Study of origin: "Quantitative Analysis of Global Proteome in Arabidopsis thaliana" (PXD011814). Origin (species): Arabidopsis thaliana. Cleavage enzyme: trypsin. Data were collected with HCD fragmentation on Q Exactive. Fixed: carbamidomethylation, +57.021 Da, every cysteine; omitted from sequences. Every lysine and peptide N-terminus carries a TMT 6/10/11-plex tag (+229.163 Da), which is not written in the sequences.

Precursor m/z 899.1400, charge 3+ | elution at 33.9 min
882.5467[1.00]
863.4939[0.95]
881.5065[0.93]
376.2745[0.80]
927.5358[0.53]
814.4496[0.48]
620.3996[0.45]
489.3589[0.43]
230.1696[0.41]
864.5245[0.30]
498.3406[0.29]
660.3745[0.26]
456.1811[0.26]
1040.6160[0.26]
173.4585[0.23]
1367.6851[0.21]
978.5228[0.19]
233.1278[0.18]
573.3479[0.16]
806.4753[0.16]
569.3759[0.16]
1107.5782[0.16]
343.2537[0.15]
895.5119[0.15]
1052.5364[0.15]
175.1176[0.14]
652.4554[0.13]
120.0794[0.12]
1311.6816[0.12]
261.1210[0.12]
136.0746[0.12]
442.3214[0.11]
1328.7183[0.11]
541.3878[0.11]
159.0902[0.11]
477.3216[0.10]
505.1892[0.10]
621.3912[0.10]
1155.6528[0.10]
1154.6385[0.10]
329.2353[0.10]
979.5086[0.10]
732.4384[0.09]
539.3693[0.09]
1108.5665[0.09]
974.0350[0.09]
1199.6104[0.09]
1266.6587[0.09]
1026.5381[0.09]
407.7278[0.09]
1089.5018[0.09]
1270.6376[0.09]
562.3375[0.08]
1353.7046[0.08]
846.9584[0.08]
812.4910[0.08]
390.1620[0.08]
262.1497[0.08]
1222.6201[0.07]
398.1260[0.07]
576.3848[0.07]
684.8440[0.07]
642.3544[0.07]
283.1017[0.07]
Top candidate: LTESPGLINSSPYEDGWMIK
Posterior probability: 0.99
Not ruled out: none close
Mods: only the fixed ones
Backbone bonds with an ion: 15 of 19
Observed mass: 2694.398 Da
Order taken from the database: T2-E3, P5-G6, N9-S11
Fragment annotation: y5 (863.4939), y1 (376.2745), b7 (927.5358), b6 (814.4496), y3 (620.3996), y2 (489.3589), whole tag (230.1696), b4 (660.3745), b8 (1040.6160), y9 (1367.6851), y6 (978.5228), int(PY-CO) (233.1278), b3 (573.3479), y4 (806.4753), y7 (1107.5782), b1 (343.2537), b11-NH3 (1311.6816), int(PY) (261.1210), Imm-Y (136.0746), b11 (1328.7183), Imm-W (159.0902), int(PYED) (505.1892), y8 (1270.6376), int(PYE) (390.1620)